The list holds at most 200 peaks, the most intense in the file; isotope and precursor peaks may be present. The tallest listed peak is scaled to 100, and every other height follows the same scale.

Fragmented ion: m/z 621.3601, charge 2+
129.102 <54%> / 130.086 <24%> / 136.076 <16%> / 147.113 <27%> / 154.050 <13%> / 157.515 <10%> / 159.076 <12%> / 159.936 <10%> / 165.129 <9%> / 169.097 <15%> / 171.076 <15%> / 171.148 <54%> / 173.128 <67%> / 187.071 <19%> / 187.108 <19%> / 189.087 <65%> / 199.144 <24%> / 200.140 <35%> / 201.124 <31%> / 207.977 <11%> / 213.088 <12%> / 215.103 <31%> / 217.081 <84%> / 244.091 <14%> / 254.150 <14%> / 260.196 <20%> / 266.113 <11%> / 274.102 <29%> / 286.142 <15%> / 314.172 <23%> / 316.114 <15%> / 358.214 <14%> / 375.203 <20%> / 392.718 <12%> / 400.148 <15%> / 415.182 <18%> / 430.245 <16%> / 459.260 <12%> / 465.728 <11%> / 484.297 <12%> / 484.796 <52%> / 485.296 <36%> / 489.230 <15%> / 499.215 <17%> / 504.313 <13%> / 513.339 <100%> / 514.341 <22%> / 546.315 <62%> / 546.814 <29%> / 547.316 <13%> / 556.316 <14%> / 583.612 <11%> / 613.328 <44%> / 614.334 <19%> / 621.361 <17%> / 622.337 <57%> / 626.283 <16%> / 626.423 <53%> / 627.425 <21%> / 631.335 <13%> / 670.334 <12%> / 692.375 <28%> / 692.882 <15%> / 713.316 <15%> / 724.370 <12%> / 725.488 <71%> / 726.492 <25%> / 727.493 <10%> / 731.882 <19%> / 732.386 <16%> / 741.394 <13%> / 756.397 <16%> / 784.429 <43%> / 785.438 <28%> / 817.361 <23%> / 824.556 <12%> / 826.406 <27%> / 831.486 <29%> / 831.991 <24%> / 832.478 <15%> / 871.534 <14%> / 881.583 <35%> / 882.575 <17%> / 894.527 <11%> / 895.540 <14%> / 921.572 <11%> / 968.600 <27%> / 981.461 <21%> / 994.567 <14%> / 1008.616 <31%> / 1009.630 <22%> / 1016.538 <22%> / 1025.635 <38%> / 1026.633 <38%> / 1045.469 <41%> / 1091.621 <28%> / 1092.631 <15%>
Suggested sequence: SEGSGVVLPGVLK [confident, 99%]
Chemical formula: C55H96N14O18
Calculated mass: 1240.7027 Da
Error: +2.4 ppm
Explained intensity: 36%
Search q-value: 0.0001
Observed mass: 1240.706 Da
Order not shown by the fragments: S1-E2, P9-V11
Ions assigned:
147.11  y1
260.20  y2
513.34  y5
626.42  y6
725.49  y7
824.56  y8
881.58  y9
968.60  y10
1025.64  y11
217.08  b2
274.10  b3
129.10  y1-18
130.09  y1-17
1008.62  y11-17
504.31  y11-18(2+)
400.15  b5-18
499.22  b6-18
189.09  a2
621.36  parent(2+)
254.15  int. PGV
514.34  y5 M+1
627.43  y6 M+1
726.49  y7 M+1
727.49  y7 M+2
1026.63  y11 M+1

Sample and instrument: Sample: Cricetulus griseus. The sample: strain: CHO-K1 (monoclonal antibody producing); material: cells; medium: SFM-II; treatment: temperature shift to 31 °C. For digestion, trypsin was used. Tandem mass spectra were obtained on Orbitrap Eclipse by means of HCD fragmentation.